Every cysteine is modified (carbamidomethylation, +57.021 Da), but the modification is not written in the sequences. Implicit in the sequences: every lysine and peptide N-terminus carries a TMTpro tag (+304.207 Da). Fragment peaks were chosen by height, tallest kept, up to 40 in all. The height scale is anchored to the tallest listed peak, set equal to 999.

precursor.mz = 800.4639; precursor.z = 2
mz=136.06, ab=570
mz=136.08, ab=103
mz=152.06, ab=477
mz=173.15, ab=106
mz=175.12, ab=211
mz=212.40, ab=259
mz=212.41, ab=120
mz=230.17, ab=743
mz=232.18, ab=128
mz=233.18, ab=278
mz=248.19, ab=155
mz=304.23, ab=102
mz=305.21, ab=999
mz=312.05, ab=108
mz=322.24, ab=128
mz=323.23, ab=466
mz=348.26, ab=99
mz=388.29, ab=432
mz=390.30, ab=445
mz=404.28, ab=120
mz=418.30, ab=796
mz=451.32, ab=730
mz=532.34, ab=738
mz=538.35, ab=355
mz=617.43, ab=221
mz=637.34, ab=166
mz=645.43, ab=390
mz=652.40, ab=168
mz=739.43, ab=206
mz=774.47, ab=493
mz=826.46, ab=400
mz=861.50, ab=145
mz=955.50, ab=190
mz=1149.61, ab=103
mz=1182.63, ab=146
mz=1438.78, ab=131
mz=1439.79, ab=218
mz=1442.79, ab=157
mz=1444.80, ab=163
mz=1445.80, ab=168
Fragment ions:
451.32 → y1 +K
538.35 → y2 +S
652.40 → y3 +N
739.43 → y4 +S
826.46 → y5 +S
955.50 → y6 +E
1182.63 → y8 +NL
418.30 → b1 +L
532.34 → b2 +N
645.43 → b3 +L
774.47 → b4 +E
861.50 → b5 +S
1149.61 → b8 +SNS
390.30 → a1
617.43 → a3
305.21 → intact tag
Call: LNLESSNSK
Estimated confidence: very high
Other possibilities: n/a
Mods: only the fixed ones
Formula: C56[13C]14H120N14[15N]4O23
Share of listed intensity explained: 54%
Taxon: Mus musculus
Precursor neutral mass: 1598.913 Da

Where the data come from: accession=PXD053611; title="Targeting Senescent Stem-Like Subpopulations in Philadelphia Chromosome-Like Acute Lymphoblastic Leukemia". The sample material stems from Mus musculus. The sample: run type: fraction series; material: leukemia cells from xenograft; health: CRLF2-rearranged Ph-like B-cell acute lymphoblastic leukemia; treatment: ruxolitinib in vivo; extract: TiO2 phosphopeptide enrichment; mixed channels: ruxolitinib 0, 3, 7, 28, 56 days in two xenograft models; fraction: 15. The peptides come from proteins digested with trypsin. How were the spectra acquired? On Q Exactive HF, using HCD.